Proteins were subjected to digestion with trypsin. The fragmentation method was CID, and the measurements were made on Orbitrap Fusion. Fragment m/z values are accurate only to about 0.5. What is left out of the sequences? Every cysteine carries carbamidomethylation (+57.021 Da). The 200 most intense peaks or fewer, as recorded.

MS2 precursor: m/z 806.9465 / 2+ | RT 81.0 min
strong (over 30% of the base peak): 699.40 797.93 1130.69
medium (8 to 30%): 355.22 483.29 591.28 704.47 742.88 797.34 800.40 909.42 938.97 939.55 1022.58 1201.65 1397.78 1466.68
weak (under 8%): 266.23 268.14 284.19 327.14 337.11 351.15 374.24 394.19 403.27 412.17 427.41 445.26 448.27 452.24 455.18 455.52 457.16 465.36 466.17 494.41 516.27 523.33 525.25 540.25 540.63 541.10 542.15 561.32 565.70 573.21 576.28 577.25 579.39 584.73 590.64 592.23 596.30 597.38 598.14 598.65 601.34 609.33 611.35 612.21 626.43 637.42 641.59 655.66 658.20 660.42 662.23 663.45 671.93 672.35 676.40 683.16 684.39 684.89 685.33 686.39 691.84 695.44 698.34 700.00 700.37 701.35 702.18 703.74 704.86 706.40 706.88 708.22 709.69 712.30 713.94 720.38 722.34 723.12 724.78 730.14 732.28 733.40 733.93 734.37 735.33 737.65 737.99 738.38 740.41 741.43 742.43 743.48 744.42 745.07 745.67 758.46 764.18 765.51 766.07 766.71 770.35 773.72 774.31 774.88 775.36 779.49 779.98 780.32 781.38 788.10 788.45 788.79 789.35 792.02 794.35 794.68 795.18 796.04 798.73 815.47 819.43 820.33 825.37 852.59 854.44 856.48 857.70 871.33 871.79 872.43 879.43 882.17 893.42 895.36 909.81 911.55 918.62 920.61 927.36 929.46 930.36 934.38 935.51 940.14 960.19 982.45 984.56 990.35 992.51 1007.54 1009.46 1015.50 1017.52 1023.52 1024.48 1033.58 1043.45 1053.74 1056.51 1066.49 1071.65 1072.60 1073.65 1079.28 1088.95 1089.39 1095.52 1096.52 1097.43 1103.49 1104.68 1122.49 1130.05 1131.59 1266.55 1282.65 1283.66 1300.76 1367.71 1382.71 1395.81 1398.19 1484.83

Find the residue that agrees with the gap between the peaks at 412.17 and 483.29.
Spacing 71.12 -> alanine (A), residue mass 71.04.

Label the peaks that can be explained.
| m/z | ion |
|---|---|
| 591.28 | y5 |
| 704.47 | y6 |
| 819.43 | y7 |
| 918.62 | y8 |
| 1033.58 | y9 |
| 1130.69 | y10 |
| 1201.65 | y11 |
| 1300.76 | y12 |
| 1397.78 | y13 |
| 699.40 | y13++ |
| 1484.83 | y14 |
| 742.88 | y14++ |
| 412.17 | b4 |
| 483.29 | b5 |
| 695.44 | b7 |
| 794.35 | b8 |
| 909.42 | b9 |
| 1022.58 | b10 |
| 1395.81 | b13 |
| 1466.68 | b14 |
| 465.36 | b5-H2O |
| 797.93 | prec-H2O++ |
| 592.23 | y5 M+1 |
| 820.33 | y7 M+1 |
| 1023.52 | b10 M+1 |
| 1131.59 | y10 M+1 |

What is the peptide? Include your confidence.
KSPVAPDVDLPYLAK
Estimated probability: 0.99
Also possible: none in contention

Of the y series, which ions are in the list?
y5, y6, y7, y8, y9, y10, y11, y12, y13 and y14.

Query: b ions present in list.
b4, b5, b7, b8, b9, b10, b13 and b14.